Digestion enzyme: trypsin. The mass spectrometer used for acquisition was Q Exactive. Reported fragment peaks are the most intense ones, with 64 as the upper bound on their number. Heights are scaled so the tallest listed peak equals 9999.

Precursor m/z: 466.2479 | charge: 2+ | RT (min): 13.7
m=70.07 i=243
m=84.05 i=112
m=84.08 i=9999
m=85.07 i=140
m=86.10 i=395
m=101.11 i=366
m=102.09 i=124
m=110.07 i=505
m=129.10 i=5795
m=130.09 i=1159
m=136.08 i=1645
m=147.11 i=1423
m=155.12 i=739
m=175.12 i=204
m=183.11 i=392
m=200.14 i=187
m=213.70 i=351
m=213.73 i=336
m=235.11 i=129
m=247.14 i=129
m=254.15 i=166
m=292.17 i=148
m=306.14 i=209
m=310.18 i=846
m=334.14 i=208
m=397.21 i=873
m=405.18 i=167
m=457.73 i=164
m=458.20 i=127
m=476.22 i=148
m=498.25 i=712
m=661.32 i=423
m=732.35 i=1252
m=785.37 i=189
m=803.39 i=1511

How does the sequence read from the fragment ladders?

The precursor has m/z 466.2479 and charge 2+, which gives a neutral mass of 930.481 Da.

y ladder (C-terminus first), start = water + proton (19.018):
y1 147.11: +128.09 = K
y2 310.18: +163.07 = Y
y3 397.21: +87.03 = S
y4 498.25: +101.04 = T
y5 661.32: +163.07 = Y
y6 732.35: +71.03 = A
y7 803.39: +71.04 = A
From the final y ion to the full peptide (MH+): 128.10 = K

The b series is read from the N-terminus and starts from a proton (1.007):
b2 200.14: +199.13 = a mass that would fit A + K
b 785.37: +585.23 = a gap of unknown composition
Remaining mass between the last b ion and MH+ - H2O: 128.11 = K

matched_peptide = KAAYTSYK; calculated_mass = 930.481 Da.

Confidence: confident
Fragment matches: 84.08: imm(K-17) | 101.11: a1 | 129.10: y1-18 | 130.09: y1-17 | 136.08: imm(Y) | 147.11: y1 | 183.11: b2-17 | 200.14: b2 | 254.15: b3-17 | 292.17: y2-18 | 306.14: AAY internal | 310.18: y2 | 397.21: y3 | 457.73: precursor-17^2 | 498.25: y4 | 661.32: y5 | 732.35: y6 | 785.37: b7 | 803.39: y7